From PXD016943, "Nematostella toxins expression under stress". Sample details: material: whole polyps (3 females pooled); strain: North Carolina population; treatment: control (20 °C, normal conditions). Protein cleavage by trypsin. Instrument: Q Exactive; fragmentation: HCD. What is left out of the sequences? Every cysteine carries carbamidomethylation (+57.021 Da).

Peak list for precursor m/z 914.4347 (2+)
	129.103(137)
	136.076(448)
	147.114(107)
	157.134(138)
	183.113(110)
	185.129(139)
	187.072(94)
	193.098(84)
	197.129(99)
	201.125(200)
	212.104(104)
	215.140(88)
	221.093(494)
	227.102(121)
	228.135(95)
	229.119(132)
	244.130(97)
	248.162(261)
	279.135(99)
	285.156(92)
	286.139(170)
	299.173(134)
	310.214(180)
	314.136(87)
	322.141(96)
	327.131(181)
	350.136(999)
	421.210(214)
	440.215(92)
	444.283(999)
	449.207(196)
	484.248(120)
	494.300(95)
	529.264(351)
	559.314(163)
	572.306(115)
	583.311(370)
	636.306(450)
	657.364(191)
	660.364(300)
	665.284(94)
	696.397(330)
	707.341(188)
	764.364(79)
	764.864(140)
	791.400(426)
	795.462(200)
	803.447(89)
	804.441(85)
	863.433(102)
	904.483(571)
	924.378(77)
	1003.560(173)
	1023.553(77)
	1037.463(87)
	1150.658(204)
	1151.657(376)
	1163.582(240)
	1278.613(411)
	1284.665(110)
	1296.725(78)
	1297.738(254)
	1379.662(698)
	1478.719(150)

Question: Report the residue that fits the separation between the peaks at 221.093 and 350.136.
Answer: With a residue mass of 129.043, glutamate (E) matches the gap of 129.043.

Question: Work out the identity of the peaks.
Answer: 444.28: y(4) | 350.14: b(3) | 1379.66: y(12) | 904.48: y(8) | 221.09: b(2) | 136.08: Y immonium | 791.40: y(7) | 1278.61: y(11) | 660.36: y(6) | 248.16: y(2) | 1163.58: y(10) | 421.21: a(4) | 201.13: internal VT | 449.21: b(4) | 1003.56: y(9) | 286.14: internal GEV | 559.31: y(5) | 1478.72: y(13) | 129.10: y(1)-H2O | 229.12: internal EV | 183.11: internal VT-H2O | 147.11: y(1) | 197.13: internal PV | 322.14: a(3) | 665.28: b(6) | 187.07: internal GE | 1037.46: b(9) | 314.14: internal TDP | 193.10: a(2) | 924.38: b(8)

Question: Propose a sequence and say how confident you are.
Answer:
1) YGEVTDCVLMTDPVTK | 99%

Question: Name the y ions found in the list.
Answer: y1, y2, y4, y5, y6, y7, y8, y9, y10, y11, y12 and y13.

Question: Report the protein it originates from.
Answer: RRM domain-containing protein (NEMVEDRAFT_v1g129799, A7SSE1), residues 24 to 39; it is shared, with other genes numbering 1.